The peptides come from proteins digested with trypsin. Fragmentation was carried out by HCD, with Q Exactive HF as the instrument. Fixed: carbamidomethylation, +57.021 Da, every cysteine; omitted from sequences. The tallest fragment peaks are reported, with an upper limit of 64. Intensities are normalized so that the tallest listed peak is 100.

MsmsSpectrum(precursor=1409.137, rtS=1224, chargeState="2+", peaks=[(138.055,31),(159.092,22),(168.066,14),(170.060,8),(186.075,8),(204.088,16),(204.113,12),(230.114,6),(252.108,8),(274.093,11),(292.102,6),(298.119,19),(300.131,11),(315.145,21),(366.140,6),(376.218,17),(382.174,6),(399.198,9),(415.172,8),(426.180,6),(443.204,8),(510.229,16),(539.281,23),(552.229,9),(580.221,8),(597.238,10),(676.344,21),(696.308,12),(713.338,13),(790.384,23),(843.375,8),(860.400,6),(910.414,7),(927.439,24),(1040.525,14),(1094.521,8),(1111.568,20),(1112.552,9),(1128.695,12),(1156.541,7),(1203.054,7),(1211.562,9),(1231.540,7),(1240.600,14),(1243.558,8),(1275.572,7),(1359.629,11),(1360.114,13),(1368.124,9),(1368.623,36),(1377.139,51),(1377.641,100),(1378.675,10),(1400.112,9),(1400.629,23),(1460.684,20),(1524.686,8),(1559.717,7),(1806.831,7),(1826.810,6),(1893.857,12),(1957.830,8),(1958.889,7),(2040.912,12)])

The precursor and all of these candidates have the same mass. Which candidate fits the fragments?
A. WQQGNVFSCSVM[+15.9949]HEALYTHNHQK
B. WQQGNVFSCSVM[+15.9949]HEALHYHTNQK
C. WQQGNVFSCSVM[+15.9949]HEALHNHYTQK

C, i.e. WQQGNVFSCSVM[+15.9949]HEALHNHYTQK. Matched b and y ions stand at 11 for A, 12 for B and 15 for C.

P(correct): 99%
Peak annotations: y3 +TQK 376.218; y4 +Y 539.281; y5 +H 676.344; y6 +N 790.384; y7 +H 927.439; y8 +L 1040.525; y9 +A 1111.568; y10 +E 1240.600; y11 +H 1377.641; y12 +M[+15.9949] 1524.686; y16 1957.830; b2 +WQ 315.145; b3 +Q 443.204; b6 +GNV 713.338; b7 +F 860.400; y7-NH3 910.414; y9-NH3 1094.521; y11-H2O 1359.629; y15-CH4SO 1806.831; y16-CH4SO 1893.857; y21-NH3^2+ 1243.558; b2-NH3 298.119; b3-NH3 426.180; b5-NH3 597.238; b6-NH3 696.308; b7-NH3 843.375; b11-H2O 1275.572; parent-CH4SO^2+ 1377.139; parent-H2O^2+ 1400.112; parent-NH3^2+ 1400.629; int. TQ 230.114; int. HN 252.108; int. QGN 300.131; int. QGNV 399.198; int. NHY 415.172; int. HNHY 552.229; immonium W 159.092